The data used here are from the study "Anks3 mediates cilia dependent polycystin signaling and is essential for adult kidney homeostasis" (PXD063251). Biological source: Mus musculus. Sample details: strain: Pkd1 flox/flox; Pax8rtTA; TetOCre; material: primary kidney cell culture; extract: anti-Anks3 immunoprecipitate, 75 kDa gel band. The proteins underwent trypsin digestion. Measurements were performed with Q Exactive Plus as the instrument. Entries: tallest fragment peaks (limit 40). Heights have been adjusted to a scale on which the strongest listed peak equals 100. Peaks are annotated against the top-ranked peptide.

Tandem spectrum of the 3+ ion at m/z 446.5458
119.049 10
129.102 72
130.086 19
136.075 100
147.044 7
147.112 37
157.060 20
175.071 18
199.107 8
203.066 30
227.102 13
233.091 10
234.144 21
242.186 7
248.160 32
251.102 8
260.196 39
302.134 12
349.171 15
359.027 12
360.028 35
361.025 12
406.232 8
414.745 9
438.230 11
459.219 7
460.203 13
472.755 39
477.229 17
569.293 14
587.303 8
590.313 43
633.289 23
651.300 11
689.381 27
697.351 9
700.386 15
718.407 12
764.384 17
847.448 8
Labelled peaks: 147.112 (y1 +K), 248.160 (y2 +T), 718.407 (y6), 847.448 (y7 +E), 472.755 (y8++ +P), 129.102 (y1-H2O), 130.086 (y1-NH3), 251.102 (a2), 697.351 (int PEVQKD), 136.075 (Imm-Y)
Putative IDs:
- YDDPEVQKDTK - 99%
Mass error: +0.7 ppm
Matched intensity: 41%
Protein match: Stress-70 protein, mitochondrial (Hspa9, P38647)
Position in protein: 128-138
Species: Mus musculus
Order not shown by the fragments: Y1-D3, V6-D9